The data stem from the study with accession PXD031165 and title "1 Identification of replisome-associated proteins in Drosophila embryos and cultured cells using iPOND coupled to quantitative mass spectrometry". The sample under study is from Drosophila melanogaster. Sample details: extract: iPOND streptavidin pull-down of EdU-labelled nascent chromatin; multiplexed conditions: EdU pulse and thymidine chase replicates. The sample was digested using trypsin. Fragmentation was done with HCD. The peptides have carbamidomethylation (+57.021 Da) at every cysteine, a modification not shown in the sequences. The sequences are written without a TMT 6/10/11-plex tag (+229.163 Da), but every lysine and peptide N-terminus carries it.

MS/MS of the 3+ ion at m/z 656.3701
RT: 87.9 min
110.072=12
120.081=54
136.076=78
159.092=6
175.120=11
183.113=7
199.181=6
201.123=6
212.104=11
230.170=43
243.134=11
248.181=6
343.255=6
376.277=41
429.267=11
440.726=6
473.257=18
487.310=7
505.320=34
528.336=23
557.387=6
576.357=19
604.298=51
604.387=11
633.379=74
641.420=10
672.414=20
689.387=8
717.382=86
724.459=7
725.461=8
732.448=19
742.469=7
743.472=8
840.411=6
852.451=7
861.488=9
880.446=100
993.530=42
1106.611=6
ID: NEMIYLLEVGAEK (confidence 0.99)
Modified residues: only the fixed ones; Calculated mass: 1966.0851 Da; Matched intensity: 73%; Cleavages seen: 11 of 12; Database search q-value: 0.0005; Protein's organism: Drosophila melanogaster; Observed mass: 1966.088 Da; Residues whose order the peaks leave open: N1-E2
Peak labels: 136.08 [Imm-Y]; 230.17 [whole tag]; 243.13 [int. LE]; 376.28 [y1]; 473.26 [b2]; 487.31 [y2-18]; 505.32 [y2]; 576.36 [y3]; 604.30 [b3]; 633.38 [y4]; 689.39 [a4]; 717.38 [b4]; 732.45 [y5]; 852.45 [a5]; 861.49 [y6]; 880.45 [b5]; 993.53 [b6]; 1106.61 [b7]